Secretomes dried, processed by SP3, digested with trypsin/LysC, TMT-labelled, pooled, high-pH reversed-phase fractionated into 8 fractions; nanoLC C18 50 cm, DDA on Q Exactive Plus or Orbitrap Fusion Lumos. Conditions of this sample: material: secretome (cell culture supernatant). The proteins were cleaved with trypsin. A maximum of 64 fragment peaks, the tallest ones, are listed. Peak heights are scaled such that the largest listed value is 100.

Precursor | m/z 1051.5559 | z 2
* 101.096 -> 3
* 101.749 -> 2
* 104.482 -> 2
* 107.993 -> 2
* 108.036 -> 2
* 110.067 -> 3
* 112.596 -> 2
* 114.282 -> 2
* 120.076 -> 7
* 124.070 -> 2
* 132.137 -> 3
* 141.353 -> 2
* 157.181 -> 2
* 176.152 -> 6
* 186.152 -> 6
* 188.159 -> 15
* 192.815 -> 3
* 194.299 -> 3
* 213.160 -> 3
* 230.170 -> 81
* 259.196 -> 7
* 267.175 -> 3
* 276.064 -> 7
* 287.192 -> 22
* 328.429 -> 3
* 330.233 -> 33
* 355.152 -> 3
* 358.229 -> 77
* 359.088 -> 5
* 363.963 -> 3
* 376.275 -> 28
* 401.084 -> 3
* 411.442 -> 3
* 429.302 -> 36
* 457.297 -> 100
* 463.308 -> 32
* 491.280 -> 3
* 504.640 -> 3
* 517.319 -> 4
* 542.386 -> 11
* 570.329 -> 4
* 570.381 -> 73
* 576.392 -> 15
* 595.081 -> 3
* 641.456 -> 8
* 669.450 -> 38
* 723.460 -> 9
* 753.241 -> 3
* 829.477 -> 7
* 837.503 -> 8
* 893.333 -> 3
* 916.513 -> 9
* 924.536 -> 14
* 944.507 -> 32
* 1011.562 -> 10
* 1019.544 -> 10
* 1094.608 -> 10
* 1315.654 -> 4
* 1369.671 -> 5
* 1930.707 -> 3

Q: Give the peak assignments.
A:
376.275 y(1)
463.308 y(2)
576.392 y(3)
723.460 y(4)
837.503 y(5)
924.536 y(6)
1011.562 y(7)
287.192 b(1)
358.229 b(2)
457.297 b(3)
570.381 b(4)
669.450 b(5)
829.477 b(6)
944.507 b(7)
1094.608 y(8)-64
1315.654 b(11)-64
259.196 a(1)
330.233 a(2)
429.302 a(3)
542.386 a(4)
641.456 a(5)
916.513 a(7)
213.160 int VL
276.064 int C[+57.0215]D
230.170 whole tag

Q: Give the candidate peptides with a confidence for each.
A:
* [+229.1629]-GAVLVC[+57.0215]DM[+15.9949]SSNFLSK[+229.1629] (confidence 0.99)

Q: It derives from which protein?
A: Phosphoserine aminotransferase (PSAT1, Q9Y617), residues 170 to 184.